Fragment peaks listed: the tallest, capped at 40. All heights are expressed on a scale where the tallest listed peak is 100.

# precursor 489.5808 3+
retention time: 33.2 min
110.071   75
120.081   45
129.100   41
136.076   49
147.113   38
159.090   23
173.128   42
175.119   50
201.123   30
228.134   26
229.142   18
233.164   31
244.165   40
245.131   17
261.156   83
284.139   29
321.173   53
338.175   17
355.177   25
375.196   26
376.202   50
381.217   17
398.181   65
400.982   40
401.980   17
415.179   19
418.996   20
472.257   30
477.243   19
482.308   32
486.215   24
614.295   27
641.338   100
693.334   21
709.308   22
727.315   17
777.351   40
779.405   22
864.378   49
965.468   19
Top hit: APWMPGSVPYHPK
Confidence in the match: near certain
Modifications: none
Monoisotopic mass: 1465.7176 Da
Mass error: +2.0 ppm
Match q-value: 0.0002
Protein: Beta-1,3-galactosyl-O-glycosyl-glycoprotein beta-1,6-N-acetylglucosaminyltransferase 3 (GCNT3, Q7YQE1)
Location: 341-353
Species: Bos taurus
Matched peaks: y5 641.338, imm H 110.071, int. PYH 398.181, y5++ 321.173, imm Y 136.076, y1-H2O 129.100, y2 244.165, y1 147.113, b3 355.177, b4 486.215, imm W 159.090, b7-H2O 709.308, int. PWM 415.179, b7 727.315

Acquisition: Sample from Bos taurus. The sample: strain: Holstein; material: rumen epithelium. Enzyme: trypsin. The peptide ions were fragmented by HCD; the mass spectrometer was Q Exactive HF.